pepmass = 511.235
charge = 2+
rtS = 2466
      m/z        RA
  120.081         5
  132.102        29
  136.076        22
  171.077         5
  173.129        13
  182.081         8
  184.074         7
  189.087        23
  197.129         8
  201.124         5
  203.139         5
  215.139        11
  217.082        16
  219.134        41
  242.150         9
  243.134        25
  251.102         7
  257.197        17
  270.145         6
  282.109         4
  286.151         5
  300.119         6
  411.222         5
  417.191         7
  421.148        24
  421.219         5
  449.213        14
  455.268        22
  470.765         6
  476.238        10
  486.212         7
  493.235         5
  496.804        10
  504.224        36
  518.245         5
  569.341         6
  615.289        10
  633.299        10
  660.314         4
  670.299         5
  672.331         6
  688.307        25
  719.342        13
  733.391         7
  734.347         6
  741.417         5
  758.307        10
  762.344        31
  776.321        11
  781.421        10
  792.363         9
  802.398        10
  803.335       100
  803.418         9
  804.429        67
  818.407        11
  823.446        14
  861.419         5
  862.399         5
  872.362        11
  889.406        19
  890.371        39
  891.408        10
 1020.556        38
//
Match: REMSPSDSL
Estimated confidence: 0.99
Could also be: -
Mods: none
Explained intensity: 35%
Backbone bonds with an ion: 6 of 8
Peak identities:
ion	m/z
y1+ +L	132.102
y2+ +S	219.134
y5+ +PSD	518.245
b2+ +RE	286.151
b3+ +M	417.191
b4+ +S	504.224
b6+ +PS	688.307
b7+ +D	803.335
b8+ +S	890.371
y2-H2O+	201.124
b4-H2O+	486.212
b6-H2O+	670.299
b8-H2O+	872.362
a6+	660.314
internal PSD-H2O	282.109
internal PSD	300.119

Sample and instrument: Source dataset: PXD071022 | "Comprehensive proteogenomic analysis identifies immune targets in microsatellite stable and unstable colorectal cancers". Organism: Homo sapiens. Conditions of this sample: material: primary tumor tissue (colon); clinical group: colorectal adenocarcinoma; extract: HLA class I peptides (W6/32 immunoprecipitation). Note that the peptides were measured with no protease digestion. Measured on Orbitrap Ascend.